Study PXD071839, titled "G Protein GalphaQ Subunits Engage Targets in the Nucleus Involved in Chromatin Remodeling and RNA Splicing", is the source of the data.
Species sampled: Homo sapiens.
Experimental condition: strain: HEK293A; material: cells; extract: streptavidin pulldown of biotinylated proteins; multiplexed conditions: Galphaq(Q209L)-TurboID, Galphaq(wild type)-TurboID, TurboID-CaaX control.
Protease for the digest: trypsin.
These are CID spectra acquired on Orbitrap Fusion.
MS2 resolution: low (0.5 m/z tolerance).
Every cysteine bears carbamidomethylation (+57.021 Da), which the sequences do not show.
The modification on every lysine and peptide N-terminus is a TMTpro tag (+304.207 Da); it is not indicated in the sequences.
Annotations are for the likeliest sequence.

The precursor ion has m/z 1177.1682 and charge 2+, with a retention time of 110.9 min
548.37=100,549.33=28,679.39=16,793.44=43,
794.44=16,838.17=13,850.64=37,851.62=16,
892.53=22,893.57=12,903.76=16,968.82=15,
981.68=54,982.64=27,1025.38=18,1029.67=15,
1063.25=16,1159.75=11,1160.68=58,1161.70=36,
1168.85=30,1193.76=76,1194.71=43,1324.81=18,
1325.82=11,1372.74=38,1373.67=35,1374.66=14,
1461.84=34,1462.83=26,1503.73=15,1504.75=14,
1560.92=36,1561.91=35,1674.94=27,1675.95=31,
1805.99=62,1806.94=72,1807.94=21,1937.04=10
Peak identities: y2 +PK (548.37); y3 +M (679.39); y4 +N (793.44); y5 +V (892.53); y6 +H (1029.67); y7 +M (1160.68); y9 +PD (1372.74); y10 +M (1503.73); y11++ +K (968.82); b2 +LK (850.64); b3 +M (981.68); b5 +PD (1193.76); b6 +M (1324.81); b7 +H (1461.84); b8 +V (1560.92); b9 +N (1674.94); b9++ (838.17); b10 +M (1805.99); b10++ (903.76); y2 iso1 (549.33); y4 iso1 (794.44); b2 iso1 (851.62); y5 iso1 (893.57); b3 iso1 (982.64); y7 iso1 (1161.70); b5 iso1 (1194.71); b6 iso1 (1325.82); y9 iso1 (1373.67); b7 iso1 (1462.83); y10 iso1 (1504.75); b8 iso1 (1561.91); b9 iso1 (1675.95); b10 iso1 (1806.94)
Sequence: LKMPDMHVNMPK
Conf.: 99%
Mods: only the fixed ones
Theoretical neutral mass: 2352.3302 Da
Error: -3.5 ppm
Explained intensity: 90%
Bonds covered: 9 of 11
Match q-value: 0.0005
Source protein: Neuroblast differentiation-associated protein AHNAK (AHNAK, Q09666)
Residues: 3281-3292
Species: Homo sapiens
Neutral mass: 2352.322 Da